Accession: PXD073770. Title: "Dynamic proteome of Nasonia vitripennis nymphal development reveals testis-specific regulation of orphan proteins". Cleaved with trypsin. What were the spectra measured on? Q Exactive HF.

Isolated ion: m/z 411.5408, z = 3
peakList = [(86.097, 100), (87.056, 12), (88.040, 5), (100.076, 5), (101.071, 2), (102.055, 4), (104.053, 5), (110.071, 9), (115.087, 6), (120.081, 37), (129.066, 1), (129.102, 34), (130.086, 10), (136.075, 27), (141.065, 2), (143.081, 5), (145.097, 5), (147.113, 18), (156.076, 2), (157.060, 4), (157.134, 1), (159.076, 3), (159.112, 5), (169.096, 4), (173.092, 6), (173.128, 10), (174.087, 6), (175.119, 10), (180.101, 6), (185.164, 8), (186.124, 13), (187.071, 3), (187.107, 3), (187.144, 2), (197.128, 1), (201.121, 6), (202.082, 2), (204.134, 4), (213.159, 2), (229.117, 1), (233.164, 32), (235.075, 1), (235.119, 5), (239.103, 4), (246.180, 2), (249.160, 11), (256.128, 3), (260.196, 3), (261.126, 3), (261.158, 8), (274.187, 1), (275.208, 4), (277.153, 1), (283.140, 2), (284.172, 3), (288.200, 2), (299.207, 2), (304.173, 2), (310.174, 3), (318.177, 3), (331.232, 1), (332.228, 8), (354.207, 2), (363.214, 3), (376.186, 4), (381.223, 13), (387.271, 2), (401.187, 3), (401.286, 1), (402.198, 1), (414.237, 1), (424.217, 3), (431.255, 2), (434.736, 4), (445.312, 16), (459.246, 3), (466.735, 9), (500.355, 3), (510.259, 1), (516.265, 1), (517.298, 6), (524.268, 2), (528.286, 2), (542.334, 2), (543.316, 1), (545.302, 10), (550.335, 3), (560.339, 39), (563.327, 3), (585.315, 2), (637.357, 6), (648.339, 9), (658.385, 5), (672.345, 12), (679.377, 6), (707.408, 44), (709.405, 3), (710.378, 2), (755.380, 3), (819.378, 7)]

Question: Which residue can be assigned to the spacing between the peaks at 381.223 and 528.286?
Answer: The match is phenylalanine (F): gap 147.063, residue mass 147.068.

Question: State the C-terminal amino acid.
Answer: Lysine, K.

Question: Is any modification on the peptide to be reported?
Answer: Yes. The peptide carries the following: oxidation on M5.

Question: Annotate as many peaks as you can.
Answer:
- y1 +K, 147.113
- y2 +H, 284.172
- y3 +P, 381.223
- y4 +F, 528.286
- y5 +G, 585.315
- y6 +S, 672.345
- y7 +M[Oxidation], 819.378
- y8++ +I, 466.735
- y9++ +V, 516.265
- b2 +NS, 202.082
- b4 +VI, 414.237
- y1-H2O, 129.102
- y1-NH3, 130.086
- y3-H2O, 363.214
- y7-CH4SO, 755.380
- y7-H2O++, 401.187
- y8-CH4SO++, 434.736
- b3-H2O, 283.140
- a1, 87.056
- a2, 174.087
- imm(L/I), 86.097
- imm(M), 104.053
- imm(H), 110.071
- imm(F), 120.081

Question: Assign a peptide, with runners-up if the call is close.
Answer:
#1 NSVIM[Oxidation]SGFPHK, probability 99%